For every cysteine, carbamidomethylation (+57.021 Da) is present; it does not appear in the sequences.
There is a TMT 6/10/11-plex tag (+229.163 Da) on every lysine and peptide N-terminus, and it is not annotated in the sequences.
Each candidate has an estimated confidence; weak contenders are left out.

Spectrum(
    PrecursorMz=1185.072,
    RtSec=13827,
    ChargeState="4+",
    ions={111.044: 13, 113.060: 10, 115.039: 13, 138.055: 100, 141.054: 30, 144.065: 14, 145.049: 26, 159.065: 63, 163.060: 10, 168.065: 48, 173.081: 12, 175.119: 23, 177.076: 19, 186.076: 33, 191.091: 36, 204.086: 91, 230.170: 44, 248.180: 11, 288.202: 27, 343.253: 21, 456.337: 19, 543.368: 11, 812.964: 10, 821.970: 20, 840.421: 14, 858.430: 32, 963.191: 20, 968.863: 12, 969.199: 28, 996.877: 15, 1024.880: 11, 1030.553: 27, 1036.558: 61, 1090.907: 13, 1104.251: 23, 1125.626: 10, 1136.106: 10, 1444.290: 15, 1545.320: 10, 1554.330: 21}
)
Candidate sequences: not identified
Precursor neutral mass: 4736.259 Da

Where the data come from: The sample derives from Chlamydomonas reinhardtii. The sample was digested using trypsin. The peptide ions were fragmented by HCD.